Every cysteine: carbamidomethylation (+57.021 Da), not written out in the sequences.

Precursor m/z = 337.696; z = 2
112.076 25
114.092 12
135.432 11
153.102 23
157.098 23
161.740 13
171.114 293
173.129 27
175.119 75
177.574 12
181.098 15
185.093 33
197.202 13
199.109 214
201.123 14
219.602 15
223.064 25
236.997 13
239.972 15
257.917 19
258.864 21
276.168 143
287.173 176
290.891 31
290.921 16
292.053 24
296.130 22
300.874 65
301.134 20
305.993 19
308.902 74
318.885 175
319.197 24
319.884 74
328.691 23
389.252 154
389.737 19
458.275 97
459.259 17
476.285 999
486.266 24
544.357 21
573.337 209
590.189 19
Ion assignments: internal-PS-CO 157.098, a2 171.114, internal-SL-CO 173.129, y1 175.119, b2-H2O 181.098, internal-PS 185.093, b2 199.109, internal-SL 201.123, y2 276.168, y5++ 287.173, precursor-H2O++ 328.691, y3 389.252, y4-H2O 458.275, y4-NH3 459.259, y4 476.285, y5 573.337
Proposed peptide: TPSLTR, 98%
Modifications: none | Monoisotopic mass: 673.3759 Da | Share of listed intensity explained: 75% | Bonds covered: 5 of 5 | Source protein: E3 ubiquitin-protein ligase XIAP (XIAP, P98170) | Protein positions: 359-364 | Measured neutral mass: 673.377 Da

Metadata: The sample derives from Homo sapiens. Proteins were subjected to digestion with trypsin. The technique used to fragment the peptides was HCD.